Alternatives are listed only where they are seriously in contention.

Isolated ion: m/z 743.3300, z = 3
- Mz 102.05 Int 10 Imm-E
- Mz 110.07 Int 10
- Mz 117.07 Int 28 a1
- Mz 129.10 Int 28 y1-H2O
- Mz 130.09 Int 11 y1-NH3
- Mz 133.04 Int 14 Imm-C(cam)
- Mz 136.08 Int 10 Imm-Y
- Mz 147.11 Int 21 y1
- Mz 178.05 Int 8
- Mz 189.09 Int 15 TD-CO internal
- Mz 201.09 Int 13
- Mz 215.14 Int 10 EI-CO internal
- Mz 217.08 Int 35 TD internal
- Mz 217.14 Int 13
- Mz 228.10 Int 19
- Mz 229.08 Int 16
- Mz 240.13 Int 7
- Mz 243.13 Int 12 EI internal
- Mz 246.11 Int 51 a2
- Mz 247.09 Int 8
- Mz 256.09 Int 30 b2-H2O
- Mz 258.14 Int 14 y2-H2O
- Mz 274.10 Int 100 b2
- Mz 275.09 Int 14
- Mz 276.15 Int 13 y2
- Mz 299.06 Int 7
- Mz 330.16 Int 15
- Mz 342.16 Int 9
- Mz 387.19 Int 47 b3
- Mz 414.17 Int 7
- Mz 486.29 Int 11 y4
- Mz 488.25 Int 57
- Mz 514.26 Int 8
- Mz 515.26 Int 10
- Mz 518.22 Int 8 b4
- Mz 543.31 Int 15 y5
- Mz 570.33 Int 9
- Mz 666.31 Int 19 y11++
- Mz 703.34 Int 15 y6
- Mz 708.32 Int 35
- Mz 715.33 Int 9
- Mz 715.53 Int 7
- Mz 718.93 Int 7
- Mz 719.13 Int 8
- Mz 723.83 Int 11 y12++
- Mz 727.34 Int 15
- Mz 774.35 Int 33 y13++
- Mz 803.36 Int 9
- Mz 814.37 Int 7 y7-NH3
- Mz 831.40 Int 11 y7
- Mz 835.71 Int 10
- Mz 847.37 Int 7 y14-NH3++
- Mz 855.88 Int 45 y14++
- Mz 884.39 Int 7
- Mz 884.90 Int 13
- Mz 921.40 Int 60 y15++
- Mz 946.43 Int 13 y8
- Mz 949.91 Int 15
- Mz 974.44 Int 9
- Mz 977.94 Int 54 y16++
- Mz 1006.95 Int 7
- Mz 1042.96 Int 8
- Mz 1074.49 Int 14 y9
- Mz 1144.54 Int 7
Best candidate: [+57.0215]-SEIMYTDEKQDQC[+57.0215]GPLEK, moderate; else SE[+57.0215]IMYTDEKQDQC[+57.0215]GPLEK, very low

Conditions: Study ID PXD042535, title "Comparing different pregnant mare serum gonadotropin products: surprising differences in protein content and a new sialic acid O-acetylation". Species sampled: Equus caballus. Recorded for this sample: material: pregnant mare serum gonadotropin product; product: company A. The proteins were cleaved with trypsin. Recorded on Q Exactive.